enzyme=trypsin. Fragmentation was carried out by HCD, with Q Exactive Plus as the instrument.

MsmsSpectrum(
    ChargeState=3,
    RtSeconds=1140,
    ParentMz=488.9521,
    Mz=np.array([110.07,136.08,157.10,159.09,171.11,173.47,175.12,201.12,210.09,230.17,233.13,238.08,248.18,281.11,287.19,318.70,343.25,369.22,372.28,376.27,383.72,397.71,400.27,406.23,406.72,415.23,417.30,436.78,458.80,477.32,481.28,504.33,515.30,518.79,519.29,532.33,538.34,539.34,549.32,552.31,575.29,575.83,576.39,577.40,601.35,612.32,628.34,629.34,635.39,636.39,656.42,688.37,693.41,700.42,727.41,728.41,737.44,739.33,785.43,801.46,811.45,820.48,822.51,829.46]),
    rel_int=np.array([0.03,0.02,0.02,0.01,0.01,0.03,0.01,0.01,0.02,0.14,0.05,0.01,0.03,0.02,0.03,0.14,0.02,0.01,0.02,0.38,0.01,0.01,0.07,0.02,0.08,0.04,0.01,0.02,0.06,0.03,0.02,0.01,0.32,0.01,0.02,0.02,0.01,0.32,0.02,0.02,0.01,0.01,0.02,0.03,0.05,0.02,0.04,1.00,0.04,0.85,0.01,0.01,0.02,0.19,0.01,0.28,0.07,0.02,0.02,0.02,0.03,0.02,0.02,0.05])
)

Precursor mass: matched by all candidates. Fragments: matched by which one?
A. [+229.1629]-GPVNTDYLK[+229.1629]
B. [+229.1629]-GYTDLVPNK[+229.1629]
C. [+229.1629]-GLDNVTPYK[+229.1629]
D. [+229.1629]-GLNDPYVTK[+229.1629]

Candidate C: [+229.1629]-GLDNVTPYK[+229.1629]. How many b and y ions match? 2 for A, 2 for B, 12 for C and 6 for D.

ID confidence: 99%
Interpreted peaks: y1 (376.27), y2 (539.34), y3 (636.39), y3^2+ (318.70), y4 (737.44), y4^2+ (369.22), b1 (287.19), b2 (400.27), b3 (515.30), b4 (629.34), b5 (728.41), b6 (829.46), b4-NH3 (612.32), b6-H2O (811.45), a2 (372.28), a4 (601.35), a5 (700.42), a6 (801.46), int VT (201.12), Y immonium (136.08), tag ion (230.17)